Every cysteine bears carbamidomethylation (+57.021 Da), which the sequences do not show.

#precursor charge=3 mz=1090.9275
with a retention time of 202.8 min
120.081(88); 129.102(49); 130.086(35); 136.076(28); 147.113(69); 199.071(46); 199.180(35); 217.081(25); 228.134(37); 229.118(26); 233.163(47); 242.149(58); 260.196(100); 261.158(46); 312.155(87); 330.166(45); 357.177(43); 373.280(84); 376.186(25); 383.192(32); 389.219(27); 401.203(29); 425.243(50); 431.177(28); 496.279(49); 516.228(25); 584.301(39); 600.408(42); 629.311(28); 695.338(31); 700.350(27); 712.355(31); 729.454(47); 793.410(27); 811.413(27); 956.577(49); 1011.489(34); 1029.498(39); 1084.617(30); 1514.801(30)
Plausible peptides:
1) ESILADTVEALIGAIFLDSDIQNIENIILK, probability 90%
PTMs: none | Elemental formula: C147H244N34O49 | Monoisotopic mass: 3269.7646 Da | Intensity explained: 84% | Backbone bonds with an ion: 11 of 29 | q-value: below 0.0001 | Taxon: Proteus mirabilis | Residues whose order the peaks leave open: E1-S2, L4-D6, T7-A10, L11-L17, D18-Q22, N23-I24, N26-I27
Annotation: {"120.081": "imm(F)", "129.102": "y1-H2O", "130.086": "y1-NH3", "147.113": "y1", "199.071": "b2-H2O", "217.081": "b2", "228.134": "int NI", "229.118": "int VE", "233.163": "int IF-CO", "242.149": "int IQ", "260.196": "y2", "261.158": "int IF", "312.155": "b3-H2O", "330.166": "b3", "357.177": "int DIQ", "373.280": "y3", "376.186": "int FLD", "389.219": "int GAIF", "401.203": "int LADT", "425.243": "b4-H2O", "431.177": "int LDSD", "496.279": "b5-H2O", "600.408": "y5", "629.311": "b6", "712.355": "b7-H2O", "729.454": "y6", "811.413": "b8-H2O", "956.577": "y8", "1011.489": "b10-H2O", "1029.498": "b10", "1514.801": "y13"}

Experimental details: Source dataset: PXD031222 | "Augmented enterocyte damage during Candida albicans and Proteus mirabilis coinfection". The study's record names Candida albicans and Proteus mirabilis HI4320. The sample: strain: HI4320; medium: KBM cell culture medium; treatment: none (unconditioned medium); time: 5 h. Cleavage enzyme: trypsin. Instrument = Q Exactive HF.